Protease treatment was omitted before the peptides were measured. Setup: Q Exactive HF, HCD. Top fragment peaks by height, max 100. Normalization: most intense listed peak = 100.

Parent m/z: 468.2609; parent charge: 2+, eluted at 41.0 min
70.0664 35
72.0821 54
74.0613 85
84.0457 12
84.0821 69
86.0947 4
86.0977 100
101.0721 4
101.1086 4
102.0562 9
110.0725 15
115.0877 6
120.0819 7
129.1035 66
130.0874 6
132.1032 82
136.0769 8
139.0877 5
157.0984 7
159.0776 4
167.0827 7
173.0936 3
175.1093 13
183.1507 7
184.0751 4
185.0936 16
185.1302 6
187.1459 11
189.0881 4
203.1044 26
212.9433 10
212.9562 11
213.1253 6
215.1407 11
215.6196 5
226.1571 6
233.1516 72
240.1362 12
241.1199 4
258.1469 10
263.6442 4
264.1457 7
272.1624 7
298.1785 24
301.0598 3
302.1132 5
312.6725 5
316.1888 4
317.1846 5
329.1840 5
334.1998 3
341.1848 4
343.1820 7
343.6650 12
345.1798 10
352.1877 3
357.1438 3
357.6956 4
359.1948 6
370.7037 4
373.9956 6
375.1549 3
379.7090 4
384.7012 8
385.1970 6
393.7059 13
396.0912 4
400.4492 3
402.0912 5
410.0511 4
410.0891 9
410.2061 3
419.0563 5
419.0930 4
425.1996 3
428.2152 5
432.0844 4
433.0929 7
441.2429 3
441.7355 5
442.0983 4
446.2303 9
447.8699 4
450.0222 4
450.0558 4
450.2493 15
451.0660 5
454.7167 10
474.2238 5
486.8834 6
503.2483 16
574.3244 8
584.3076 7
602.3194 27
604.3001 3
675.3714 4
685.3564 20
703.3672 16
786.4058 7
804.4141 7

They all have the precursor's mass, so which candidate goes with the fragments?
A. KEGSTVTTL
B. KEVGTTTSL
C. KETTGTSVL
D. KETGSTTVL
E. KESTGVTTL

Best fit: E
Matched b and y ions by option: 9 for A, 4 for B, 4 for C, 6 for D and 11 for E.

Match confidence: near certain, 99%
Assigned peaks:
m/z 132.1032: y(1)+ +L
m/z 233.1516: y(2)+ +T
m/z 334.1998: y(3)+ +T
m/z 258.1469: b(2)+ +KE
m/z 345.1798: b(3)+ +S
m/z 446.2303: b(4)+ +T
m/z 503.2483: b(5)+ +G
m/z 602.3194: b(6)+ +V
m/z 703.3672: b(7)+ +T
m/z 352.1877: b(7)++
m/z 804.4141: b(8)+ +T
m/z 215.1407: y(2)-H2O+
m/z 316.1888: y(3)-H2O+
m/z 240.1362: b(2)-H2O+
m/z 241.1199: b(2)-NH3+
m/z 428.2152: b(4)-H2O+
m/z 584.3076: b(6)-H2O+
m/z 685.3564: b(7)-H2O+
m/z 343.1820: b(7)-H2O++
m/z 786.4058: b(8)-H2O+
m/z 393.7059: b(8)-H2O++
m/z 101.1086: a(1)+
m/z 317.1846: a(3)+
m/z 574.3244: a(6)+
m/z 675.3714: a(7)+
m/z 129.1035: internal GV-CO
m/z 157.0984: internal GV
m/z 159.0776: internal TG
m/z 175.1093: internal TT-CO
m/z 185.0936: internal TT-H2O
m/z 189.0881: internal ST
m/z 203.1044: internal TT
m/z 359.1948: internal TGVT
m/z 375.1549: internal ESTG
m/z 72.0821: imm(V)
m/z 74.0613: imm(T)
m/z 84.0457: imm(E-H2O)
m/z 84.0821: imm(K-NH3)
m/z 86.0977: imm(L/I)
m/z 102.0562: imm(E)